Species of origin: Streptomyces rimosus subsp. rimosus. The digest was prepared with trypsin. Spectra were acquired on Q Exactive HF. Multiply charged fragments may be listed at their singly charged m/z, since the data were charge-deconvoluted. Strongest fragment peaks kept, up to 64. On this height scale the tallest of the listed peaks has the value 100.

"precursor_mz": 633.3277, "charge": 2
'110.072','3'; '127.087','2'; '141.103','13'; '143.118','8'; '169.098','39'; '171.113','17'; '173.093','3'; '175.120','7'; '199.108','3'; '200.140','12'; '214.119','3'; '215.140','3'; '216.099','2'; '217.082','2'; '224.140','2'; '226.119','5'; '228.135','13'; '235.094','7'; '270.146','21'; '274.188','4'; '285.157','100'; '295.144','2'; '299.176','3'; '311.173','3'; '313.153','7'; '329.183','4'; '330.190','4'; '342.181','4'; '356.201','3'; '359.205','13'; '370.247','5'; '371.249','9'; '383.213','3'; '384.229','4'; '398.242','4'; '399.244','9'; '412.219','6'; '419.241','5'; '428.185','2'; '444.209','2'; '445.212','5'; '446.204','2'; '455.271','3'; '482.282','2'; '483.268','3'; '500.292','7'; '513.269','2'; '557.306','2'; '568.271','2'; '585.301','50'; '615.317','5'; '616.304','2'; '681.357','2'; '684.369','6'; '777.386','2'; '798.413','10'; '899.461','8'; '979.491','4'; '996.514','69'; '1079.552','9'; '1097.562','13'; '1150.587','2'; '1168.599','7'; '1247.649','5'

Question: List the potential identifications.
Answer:
1. PATPTNVPEPSR: firm

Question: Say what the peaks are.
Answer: 141.103 -> a2, 169.098 -> b2, 171.113 -> int TP-CO, 173.093 -> int AT, 175.120 -> y1, 199.108 -> int TP, 214.119 -> int NV, 216.099 -> int TN, 270.146 -> b3, 311.173 -> int NVP, 313.153 -> int PTN, 342.181 -> y3-NH3, 359.205 -> y3, 412.219 -> int PTNV, 568.271 -> y5-NH3, 585.301 -> y5, 681.357 -> b7, 684.369 -> y6, 798.413 -> y7, 899.461 -> y8, 979.491 -> y9-NH3, 996.514 -> y9, 1079.552 -> y10-H2O, 1097.562 -> y10, 1150.587 -> y11-H2O, 1168.599 -> y11